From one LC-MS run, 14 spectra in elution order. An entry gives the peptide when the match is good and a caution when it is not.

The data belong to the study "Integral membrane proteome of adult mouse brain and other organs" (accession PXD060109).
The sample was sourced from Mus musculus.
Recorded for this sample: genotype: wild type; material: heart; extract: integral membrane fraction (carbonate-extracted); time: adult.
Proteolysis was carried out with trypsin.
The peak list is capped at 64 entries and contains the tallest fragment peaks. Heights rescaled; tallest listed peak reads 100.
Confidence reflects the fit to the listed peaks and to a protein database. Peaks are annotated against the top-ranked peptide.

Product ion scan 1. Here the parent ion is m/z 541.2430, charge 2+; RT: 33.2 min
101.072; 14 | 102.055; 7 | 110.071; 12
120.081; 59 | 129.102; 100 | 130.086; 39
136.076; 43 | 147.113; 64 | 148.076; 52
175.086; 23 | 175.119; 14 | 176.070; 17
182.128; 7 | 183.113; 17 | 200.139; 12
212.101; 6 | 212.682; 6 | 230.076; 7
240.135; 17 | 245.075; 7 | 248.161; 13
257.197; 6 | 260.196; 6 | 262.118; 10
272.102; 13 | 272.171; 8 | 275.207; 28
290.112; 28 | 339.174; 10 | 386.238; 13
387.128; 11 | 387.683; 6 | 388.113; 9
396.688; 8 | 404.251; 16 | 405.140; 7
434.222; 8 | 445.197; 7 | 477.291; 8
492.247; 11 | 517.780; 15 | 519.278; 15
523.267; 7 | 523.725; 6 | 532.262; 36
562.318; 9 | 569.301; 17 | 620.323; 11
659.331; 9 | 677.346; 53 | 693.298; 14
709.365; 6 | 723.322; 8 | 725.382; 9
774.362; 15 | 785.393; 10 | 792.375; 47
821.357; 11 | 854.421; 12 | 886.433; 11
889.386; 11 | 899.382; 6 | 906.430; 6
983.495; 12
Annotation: {"102.055": "E immonium", "120.081": "F immonium", "129.102": "y1-H2O+", "130.086": "y1-NH3+", "147.113": "y1+", "148.076": "a1+", "176.070": "b1+", "230.076": "int(ND)", "245.075": "int(DE)", "257.197": "y2-H2O+", "262.118": "a2+", "272.102": "b2-H2O+", "275.207": "y2+", "290.112": "b2+", "339.174": "y6++", "386.238": "y3-H2O+", "387.128": "b3-H2O+", "387.683": "y7-H2O++", "388.113": "b3-NH3+", "396.688": "y7++", "404.251": "y3+", "405.140": "b3+", "445.197": "y8-NH3++", "519.278": "y4+", "620.323": "y5+", "659.331": "y6-H2O+", "677.346": "y6+", "774.362": "y7-H2O+", "792.375": "y7+", "889.386": "y8-NH3+"}
Peptide: [+27.9949]-FNDGTDEKK (0.85)

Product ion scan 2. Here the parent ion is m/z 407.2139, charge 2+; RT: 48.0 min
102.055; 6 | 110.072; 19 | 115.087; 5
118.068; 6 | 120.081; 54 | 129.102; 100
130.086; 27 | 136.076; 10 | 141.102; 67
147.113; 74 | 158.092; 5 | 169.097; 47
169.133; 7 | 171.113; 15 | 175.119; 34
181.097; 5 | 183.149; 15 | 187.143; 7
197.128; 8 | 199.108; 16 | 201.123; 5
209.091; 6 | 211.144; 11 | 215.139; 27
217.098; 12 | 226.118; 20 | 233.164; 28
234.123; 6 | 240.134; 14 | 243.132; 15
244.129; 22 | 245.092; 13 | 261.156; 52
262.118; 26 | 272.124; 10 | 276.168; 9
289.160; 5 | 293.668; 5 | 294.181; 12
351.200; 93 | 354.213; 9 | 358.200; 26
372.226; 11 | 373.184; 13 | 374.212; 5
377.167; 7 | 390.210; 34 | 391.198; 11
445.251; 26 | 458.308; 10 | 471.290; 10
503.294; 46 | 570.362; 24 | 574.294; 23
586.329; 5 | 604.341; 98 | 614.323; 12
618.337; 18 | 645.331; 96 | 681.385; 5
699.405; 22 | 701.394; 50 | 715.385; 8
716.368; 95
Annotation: {"102.055": "E immonium", "141.102": "a2+", "158.092": "y1-NH3+", "169.097": "b2+", "175.119": "y1+", "240.134": "b3+", "272.124": "int(AAE)", "374.212": "y3+", "445.251": "y4+", "574.294": "y5+", "645.331": "y6+", "716.368": "y7+"}
Peptide: PAAEAQAR (0.99)

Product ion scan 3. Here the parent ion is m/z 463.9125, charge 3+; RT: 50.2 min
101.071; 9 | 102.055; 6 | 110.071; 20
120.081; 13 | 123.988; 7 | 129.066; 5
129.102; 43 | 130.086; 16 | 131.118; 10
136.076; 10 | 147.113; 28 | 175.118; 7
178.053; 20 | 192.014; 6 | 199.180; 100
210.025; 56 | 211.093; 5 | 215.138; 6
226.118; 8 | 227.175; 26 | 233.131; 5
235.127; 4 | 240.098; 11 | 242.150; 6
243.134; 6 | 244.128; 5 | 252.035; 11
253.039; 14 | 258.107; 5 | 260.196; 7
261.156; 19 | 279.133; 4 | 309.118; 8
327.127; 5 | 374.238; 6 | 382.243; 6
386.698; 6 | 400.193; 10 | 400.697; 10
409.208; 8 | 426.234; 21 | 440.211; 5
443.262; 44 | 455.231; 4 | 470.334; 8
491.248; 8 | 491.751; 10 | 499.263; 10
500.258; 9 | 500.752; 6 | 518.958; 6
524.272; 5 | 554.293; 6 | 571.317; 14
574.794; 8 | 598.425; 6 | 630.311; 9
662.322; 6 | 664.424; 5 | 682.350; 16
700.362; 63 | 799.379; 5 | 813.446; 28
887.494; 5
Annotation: {"101.071": "Q immonium", "129.102": "y1-H2O+", "130.086": "y1-NH3+", "147.113": "y1+", "242.150": "b2+", "260.196": "y2+", "470.334": "y4+", "524.272": "y8++", "574.794": "y9++", "598.425": "y5+", "630.311": "y10-NH3++", "887.494": "y7+"}
Peptide: LQTC[+57.0215]C[+71.0371]DKPLLK (0.40)

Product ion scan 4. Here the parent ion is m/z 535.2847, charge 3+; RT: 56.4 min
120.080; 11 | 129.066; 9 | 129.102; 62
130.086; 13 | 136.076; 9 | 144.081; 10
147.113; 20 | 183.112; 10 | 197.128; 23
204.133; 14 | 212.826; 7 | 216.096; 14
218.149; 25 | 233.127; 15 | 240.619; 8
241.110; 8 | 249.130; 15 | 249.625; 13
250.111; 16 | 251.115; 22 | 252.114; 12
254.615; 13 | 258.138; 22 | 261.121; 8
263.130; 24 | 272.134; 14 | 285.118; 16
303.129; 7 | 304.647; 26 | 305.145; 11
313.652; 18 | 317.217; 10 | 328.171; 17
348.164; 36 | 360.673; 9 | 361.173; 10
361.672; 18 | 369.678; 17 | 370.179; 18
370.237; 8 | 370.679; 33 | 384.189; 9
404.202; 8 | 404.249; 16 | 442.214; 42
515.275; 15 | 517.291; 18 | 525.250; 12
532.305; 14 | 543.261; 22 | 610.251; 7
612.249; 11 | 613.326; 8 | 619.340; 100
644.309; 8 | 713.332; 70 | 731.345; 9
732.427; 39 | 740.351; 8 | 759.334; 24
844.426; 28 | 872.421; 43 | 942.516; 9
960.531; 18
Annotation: {"129.102": "y1-H2O+", "130.086": "y1-NH3+", "147.113": "y1+", "216.096": "int(NT)", "218.149": "y2+", "263.130": "b5-H2O++", "272.134": "b5++", "285.118": "int(SQS-H2O)", "303.129": "int(SQS)", "313.652": "b6-H2O++", "317.217": "y3+", "328.171": "b3+", "404.249": "y4+", "442.214": "b4+", "515.275": "y5-NH3+", "525.250": "b5-H2O+", "532.305": "y5+", "543.261": "b5+", "619.340": "y6+", "644.309": "b6+", "731.345": "a7+", "732.427": "y7+", "759.334": "b7+", "844.426": "a8+", "872.421": "b8+", "942.516": "y9-H2O+", "960.531": "y9+"}
Peptide: RGNNTTS[+27.9949]LLSQSVAK (0.75)

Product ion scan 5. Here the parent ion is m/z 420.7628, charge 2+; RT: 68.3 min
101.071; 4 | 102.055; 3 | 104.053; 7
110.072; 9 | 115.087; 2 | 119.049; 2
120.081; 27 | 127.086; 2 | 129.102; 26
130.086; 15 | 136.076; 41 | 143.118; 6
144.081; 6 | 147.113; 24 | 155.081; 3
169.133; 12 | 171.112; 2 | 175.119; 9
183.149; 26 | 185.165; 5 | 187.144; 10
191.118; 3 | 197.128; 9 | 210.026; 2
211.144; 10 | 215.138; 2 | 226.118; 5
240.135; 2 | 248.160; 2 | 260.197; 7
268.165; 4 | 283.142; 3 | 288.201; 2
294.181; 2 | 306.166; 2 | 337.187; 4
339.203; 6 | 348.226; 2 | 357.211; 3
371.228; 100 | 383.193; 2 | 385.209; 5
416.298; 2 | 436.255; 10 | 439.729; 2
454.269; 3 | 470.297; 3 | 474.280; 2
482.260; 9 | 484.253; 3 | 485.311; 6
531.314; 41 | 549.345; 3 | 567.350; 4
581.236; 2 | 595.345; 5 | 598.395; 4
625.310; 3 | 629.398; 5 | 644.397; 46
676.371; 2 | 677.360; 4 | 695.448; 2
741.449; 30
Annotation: {"129.102": "y1-H2O+", "130.086": "y1-NH3+", "143.118": "int(LG-CO)", "147.113": "y1+", "169.133": "a2+", "171.112": "int(LG)", "183.149": "int(PL-CO)", "197.128": "b2+", "211.144": "int(PL)", "260.197": "y2+", "268.165": "int(PLG)", "371.228": "y7++", "383.193": "int(PLGS[+27.9949])", "385.209": "int(LGS[+27.9949]V)", "454.269": "a5+", "482.260": "b5+", "531.314": "y5+", "595.345": "int(PLGS[+27.9949]VI)", "644.397": "y6+", "741.449": "y7+"}
Peptide: VPLGS[+27.9949]VIK (0.80)

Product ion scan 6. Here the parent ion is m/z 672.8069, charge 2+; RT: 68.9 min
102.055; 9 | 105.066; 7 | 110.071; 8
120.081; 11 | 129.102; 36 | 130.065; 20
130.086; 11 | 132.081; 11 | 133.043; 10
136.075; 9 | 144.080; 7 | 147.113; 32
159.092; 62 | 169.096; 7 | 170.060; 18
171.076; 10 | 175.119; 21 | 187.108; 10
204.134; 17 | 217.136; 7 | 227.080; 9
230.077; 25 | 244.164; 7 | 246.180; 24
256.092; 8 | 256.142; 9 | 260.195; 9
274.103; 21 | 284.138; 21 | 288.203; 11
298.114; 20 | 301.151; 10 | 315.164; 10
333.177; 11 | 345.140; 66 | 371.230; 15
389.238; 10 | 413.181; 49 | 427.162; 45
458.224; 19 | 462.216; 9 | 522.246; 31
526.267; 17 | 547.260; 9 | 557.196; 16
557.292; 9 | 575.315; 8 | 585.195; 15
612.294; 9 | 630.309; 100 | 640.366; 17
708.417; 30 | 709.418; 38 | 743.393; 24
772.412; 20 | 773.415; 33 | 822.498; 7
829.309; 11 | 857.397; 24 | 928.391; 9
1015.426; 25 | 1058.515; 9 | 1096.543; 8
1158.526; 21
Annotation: {"102.055": "E immonium", "129.102": "y1-H2O+", "130.086": "y1-NH3+", "147.113": "y1+", "159.092": "W immonium", "187.108": "y2-NH3+", "204.134": "y2+", "315.164": "y3-H2O+", "333.177": "y3+", "462.216": "y4+", "585.195": "b5-NH3+", "612.294": "y6-H2O+", "630.309": "y6+", "743.393": "y7+", "1158.526": "y11+"}
Peptide: WGS[+27.9949]NELPAEEGK (0.85)

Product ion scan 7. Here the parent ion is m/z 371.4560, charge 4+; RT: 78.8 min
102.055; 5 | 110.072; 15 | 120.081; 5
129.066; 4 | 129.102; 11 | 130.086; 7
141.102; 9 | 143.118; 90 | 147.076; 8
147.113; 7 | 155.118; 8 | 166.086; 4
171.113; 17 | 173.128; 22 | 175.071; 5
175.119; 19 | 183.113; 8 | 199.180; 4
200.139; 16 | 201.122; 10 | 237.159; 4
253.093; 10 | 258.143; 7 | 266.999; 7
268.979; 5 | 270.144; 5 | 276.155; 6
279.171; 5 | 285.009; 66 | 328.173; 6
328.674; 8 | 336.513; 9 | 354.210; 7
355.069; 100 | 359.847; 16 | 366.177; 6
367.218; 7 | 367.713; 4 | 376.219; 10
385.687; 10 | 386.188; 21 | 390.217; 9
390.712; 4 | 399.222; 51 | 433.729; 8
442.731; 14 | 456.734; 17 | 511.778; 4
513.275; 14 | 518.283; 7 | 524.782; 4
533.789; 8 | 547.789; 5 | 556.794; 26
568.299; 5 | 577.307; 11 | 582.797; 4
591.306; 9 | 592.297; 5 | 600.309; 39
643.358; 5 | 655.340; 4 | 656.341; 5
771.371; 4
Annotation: {"110.072": "H immonium", "143.118": "a2+", "171.113": "b2+", "175.119": "y1+", "366.177": "int(LDH)", "390.217": "y6-H2O++", "390.712": "y6-NH3++", "399.222": "y6++", "456.734": "y7++", "513.275": "y8++", "547.789": "y9-H2O++", "556.794": "y9++", "591.306": "y10-H2O++", "600.309": "y10++", "643.358": "y5-NH3+"}
Peptide: GLLSSLDHTS[+27.9949]IRR (0.55); GLLSSLDHT[+27.9949]SIRR (0.30)

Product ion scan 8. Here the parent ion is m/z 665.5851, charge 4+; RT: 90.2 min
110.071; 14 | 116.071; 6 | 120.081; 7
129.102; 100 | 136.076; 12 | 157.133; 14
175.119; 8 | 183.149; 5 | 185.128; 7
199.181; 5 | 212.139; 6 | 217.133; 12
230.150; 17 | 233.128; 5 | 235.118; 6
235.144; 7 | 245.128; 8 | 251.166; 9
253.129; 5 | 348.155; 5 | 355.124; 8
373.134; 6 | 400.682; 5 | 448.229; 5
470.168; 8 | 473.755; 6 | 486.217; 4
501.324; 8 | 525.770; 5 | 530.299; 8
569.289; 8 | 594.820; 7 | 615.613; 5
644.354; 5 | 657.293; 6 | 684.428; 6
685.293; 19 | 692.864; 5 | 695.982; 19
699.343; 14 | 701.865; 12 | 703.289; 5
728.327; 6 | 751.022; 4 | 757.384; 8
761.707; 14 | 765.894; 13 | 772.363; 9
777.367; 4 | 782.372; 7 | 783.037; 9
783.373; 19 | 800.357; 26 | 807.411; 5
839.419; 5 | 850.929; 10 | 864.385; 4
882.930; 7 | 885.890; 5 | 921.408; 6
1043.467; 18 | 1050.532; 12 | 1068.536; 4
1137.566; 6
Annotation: {"157.133": "a2+", "175.119": "y1+", "185.128": "b2+", "251.166": "y4++", "470.168": "int(PPC[+57.0215]D)", "473.755": "y9++", "501.324": "y4+", "530.299": "y10++", "594.820": "y11++", "644.354": "y12++", "692.864": "y13-H2O++", "701.865": "y13++", "757.384": "y14-NH3++", "765.894": "y14++", "783.037": "y21+++", "783.373": "y21+++ M+1", "807.411": "y15-CH4SO++", "839.419": "y15++", "850.929": "y16-CH4SO++", "882.930": "y16++"}
Peptide: ALKPPC[+57.0215]DLSM[+15.9949]QS[+27.9949]VEIAGTTDGIRR (0.90)

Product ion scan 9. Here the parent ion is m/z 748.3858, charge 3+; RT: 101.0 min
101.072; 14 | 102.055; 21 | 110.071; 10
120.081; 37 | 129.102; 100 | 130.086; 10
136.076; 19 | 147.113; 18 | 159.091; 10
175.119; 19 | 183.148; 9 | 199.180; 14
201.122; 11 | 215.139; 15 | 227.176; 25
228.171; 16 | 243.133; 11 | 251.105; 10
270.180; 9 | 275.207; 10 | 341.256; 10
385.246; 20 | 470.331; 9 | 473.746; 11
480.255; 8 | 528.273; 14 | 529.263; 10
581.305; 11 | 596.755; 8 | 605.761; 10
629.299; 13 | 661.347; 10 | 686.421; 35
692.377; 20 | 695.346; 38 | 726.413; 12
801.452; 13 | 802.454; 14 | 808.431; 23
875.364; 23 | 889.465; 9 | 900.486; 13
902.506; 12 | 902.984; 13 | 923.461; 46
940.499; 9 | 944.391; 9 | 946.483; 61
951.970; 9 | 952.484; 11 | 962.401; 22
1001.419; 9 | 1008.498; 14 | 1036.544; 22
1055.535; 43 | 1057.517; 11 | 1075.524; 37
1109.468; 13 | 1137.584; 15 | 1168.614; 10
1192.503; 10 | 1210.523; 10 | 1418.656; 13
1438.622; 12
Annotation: {"101.072": "Q immonium", "102.055": "E immonium", "129.102": "y1-H2O+", "130.086": "y1-NH3+", "147.113": "y1+", "228.171": "b2+", "275.207": "y2+", "341.256": "b3+", "473.746": "y8++", "528.273": "b9++", "529.263": "y9-H2O++", "661.347": "y5+", "726.413": "b6+", "889.465": "y7+", "940.499": "b8+", "946.483": "y8+", "1008.498": "y17++", "1055.535": "b9+", "1057.517": "y9-H2O+", "1075.524": "y9+", "1168.614": "b10+", "1418.656": "y12+"}
Peptide: VKLEQQVDDLEGS[+27.9949]LEQEKK (0.85)

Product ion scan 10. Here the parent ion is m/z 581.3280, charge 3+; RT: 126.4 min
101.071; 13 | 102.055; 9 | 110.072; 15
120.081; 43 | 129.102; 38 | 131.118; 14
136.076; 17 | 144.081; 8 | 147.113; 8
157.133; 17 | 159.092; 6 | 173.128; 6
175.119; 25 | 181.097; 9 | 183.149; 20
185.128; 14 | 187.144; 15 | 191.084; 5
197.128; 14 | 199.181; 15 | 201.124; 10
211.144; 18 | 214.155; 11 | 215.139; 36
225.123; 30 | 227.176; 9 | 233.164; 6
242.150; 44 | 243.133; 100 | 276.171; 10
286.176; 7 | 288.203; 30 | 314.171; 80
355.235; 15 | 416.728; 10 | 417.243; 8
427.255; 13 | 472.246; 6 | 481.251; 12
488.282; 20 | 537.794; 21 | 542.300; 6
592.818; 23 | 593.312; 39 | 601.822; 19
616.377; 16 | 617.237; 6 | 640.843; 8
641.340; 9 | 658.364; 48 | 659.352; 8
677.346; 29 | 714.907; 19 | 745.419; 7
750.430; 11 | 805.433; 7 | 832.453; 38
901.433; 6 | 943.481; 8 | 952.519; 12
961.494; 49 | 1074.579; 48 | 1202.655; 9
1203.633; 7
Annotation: {"101.071": "Q immonium", "102.055": "a1+", "157.133": "int(LA-CO)", "175.119": "y1+", "185.128": "int(LA)", "199.181": "int(IL-CO)", "214.155": "int(LQ-CO)", "215.139": "a2+", "225.123": "b2-H2O+", "227.176": "int(IL)", "242.150": "int(LQ)", "243.133": "b2+", "286.176": "a3+", "288.203": "y2+", "314.171": "b3+", "355.235": "int(ILQ)", "416.728": "y7++", "417.243": "y3+", "427.255": "b4+", "472.246": "y8-H2O++", "481.251": "y8++", "488.282": "y4+", "537.794": "y9++", "592.818": "y10-H2O++", "593.312": "y10-NH3++", "601.822": "y10++", "616.377": "y5+", "658.364": "y11++", "714.907": "y12++", "745.419": "y6+", "750.430": "y13++", "832.453": "y7+", "943.481": "y8-H2O+", "961.494": "y8+", "1074.579": "y9+"}
Peptide: [+27.9949]-TLAILQIESEKAELR (0.60); T[+27.9949]LAILQIESEKAELR (0.25)

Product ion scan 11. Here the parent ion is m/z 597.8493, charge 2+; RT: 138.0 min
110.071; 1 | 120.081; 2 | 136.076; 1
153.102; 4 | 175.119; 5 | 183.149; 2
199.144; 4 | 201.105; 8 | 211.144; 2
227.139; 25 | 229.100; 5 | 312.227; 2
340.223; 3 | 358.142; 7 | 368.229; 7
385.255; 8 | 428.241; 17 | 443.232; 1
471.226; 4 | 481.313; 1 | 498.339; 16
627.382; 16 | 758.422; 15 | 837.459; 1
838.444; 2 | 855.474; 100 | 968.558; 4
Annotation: {"175.119": "y1+", "183.149": "int(LP-CO)", "199.144": "a2+", "201.105": "int(PM-CO)", "211.144": "int(LP)", "227.139": "b2+", "229.100": "int(PM)", "312.227": "a3+", "340.223": "b3+", "358.142": "int(PME)", "368.229": "y3-NH3+", "385.255": "y3+", "428.241": "y7++", "471.226": "int(LPME)", "481.313": "y4-NH3+", "498.339": "y4+", "627.382": "y5+", "758.422": "y6+", "837.459": "y7-H2O+", "838.444": "y7-NH3+", "855.474": "y7+", "968.558": "y8+"}
Peptide: [+27.9949]-VVLPMELPIR (0.85)

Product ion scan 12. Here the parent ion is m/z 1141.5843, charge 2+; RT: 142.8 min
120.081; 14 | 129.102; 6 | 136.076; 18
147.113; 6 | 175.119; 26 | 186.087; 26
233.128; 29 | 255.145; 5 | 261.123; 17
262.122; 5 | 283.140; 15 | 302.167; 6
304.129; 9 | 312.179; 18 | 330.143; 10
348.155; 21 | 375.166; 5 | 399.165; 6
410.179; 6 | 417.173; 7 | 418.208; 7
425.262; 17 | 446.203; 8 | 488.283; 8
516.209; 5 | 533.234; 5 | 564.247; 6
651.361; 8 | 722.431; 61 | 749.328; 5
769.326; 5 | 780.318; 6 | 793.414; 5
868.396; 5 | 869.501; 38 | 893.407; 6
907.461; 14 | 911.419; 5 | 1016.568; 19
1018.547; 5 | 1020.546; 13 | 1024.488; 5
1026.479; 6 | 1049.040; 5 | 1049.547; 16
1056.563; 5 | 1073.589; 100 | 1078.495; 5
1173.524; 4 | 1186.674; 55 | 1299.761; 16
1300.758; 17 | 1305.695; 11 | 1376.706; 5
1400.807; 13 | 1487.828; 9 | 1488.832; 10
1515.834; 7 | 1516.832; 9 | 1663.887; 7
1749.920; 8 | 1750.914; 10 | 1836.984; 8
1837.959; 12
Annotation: {"120.081": "F immonium", "136.076": "Y immonium", "175.119": "y1+", "186.087": "b2+", "233.128": "int(PY-CO)", "255.145": "a3+", "261.123": "int(PY)", "283.140": "b3+", "312.179": "y2+", "330.143": "int(PYS-H2O)", "348.155": "int(PYS)", "375.166": "int(NPY)", "418.208": "a4+", "425.262": "y3+", "446.203": "b4+", "516.209": "b5-NH3+", "533.234": "b5+", "722.431": "y6+", "749.328": "b7-H2O+", "869.501": "y7+", "1016.568": "y8+", "1049.040": "y18++", "1056.563": "y9-NH3+", "1073.589": "y9+", "1186.674": "y10+", "1299.761": "y11+", "1300.758": "y11+ M+1", "1400.807": "y12+", "1515.834": "y13+", "1516.832": "y13+ M+1", "1749.920": "y15+", "1750.914": "y15+ M+1"}
Peptide: ANPYSSFS[+27.9949]TLLGFFPSIIHR (0.85)

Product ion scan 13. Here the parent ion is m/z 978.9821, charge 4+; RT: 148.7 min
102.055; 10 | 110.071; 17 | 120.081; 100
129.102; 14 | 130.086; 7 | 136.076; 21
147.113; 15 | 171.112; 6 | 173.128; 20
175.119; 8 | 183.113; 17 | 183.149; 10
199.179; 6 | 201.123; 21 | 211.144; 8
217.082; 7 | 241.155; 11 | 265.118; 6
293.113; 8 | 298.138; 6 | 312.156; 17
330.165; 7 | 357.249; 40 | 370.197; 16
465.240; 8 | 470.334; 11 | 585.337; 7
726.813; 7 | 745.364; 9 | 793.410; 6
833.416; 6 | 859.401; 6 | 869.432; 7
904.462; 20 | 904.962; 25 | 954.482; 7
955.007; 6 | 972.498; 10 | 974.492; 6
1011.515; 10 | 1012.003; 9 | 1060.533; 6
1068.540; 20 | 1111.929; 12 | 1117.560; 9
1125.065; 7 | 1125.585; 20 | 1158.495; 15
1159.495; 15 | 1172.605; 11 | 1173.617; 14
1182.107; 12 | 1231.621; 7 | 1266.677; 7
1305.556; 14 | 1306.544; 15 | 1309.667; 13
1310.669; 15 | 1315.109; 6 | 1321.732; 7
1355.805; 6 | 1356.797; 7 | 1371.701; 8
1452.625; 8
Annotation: {"102.055": "E immonium", "110.071": "H immonium", "120.081": "F immonium", "175.119": "y1+", "585.337": "y5+", "745.364": "y6+", "833.416": "y14++", "859.401": "y7+", "904.462": "y16++", "904.962": "y16++ M+1", "954.482": "y8-H2O+", "972.498": "y8+", "974.492": "precursor-H2O++++", "1068.540": "y19++", "1125.065": "y20++", "1158.495": "b12+", "1159.495": "b12+ M+1", "1172.605": "y10+", "1173.617": "y10+ M+1", "1305.556": "b13+", "1309.667": "y11+", "1310.669": "y11+ M+1", "1452.625": "b14+"}
Peptide: TGVGINN[+0.9840]GDDVDFFVLLDNVAAEQVHSLLNC[+57.0215]PALER (0.60); TGVGIN[+0.9840]NGDDVDFFVLLDNVAAEQVHSLLNC[+57.0215]PALER (0.10)

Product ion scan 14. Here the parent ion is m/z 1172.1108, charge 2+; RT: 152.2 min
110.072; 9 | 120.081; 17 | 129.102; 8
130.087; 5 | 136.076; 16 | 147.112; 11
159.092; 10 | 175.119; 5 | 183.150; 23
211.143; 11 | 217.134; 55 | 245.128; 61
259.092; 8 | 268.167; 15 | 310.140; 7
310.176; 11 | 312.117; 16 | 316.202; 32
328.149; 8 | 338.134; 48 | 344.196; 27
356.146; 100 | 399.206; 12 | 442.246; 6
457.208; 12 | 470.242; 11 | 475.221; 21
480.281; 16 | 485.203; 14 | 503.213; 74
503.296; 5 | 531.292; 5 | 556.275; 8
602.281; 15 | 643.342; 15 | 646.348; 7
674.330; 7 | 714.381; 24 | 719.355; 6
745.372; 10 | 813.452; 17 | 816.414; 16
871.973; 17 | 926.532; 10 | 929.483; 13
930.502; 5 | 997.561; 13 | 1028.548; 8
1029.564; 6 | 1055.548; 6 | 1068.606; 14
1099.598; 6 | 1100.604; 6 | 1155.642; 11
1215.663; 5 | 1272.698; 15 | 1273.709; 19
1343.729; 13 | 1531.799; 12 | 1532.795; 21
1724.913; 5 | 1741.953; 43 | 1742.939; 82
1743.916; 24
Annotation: {"120.081": "F immonium", "129.102": "y1-H2O+", "130.087": "y1-NH3+", "136.076": "Y immonium", "147.112": "y1+", "183.150": "int(PI-CO)", "211.143": "int(PI)", "217.134": "int(PF-CO)", "245.128": "int(PF)", "259.092": "b2+", "268.167": "int(PIG)", "310.176": "y2+", "328.149": "a3+", "338.134": "b3-H2O+", "344.196": "int(PFV)", "356.146": "b3+", "399.206": "int(PIGM)", "470.242": "int(PIGMA)", "475.221": "a4+", "480.281": "y4+", "485.203": "b4-H2O+", "503.213": "b4+", "602.281": "b5+", "643.342": "y5+", "714.381": "y6+", "813.452": "y7+", "926.532": "y8+", "997.561": "y9+", "1068.606": "y10+", "1215.663": "y11+", "1272.698": "y12+", "1273.709": "y12+ M+1", "1343.729": "y13+", "1531.799": "y15+", "1532.795": "y15+ M+1", "1724.913": "y17-NH3+"}
Peptide: [+27.9949]-ETPFVPIGMAGFAAIVAYGLYK (0.90)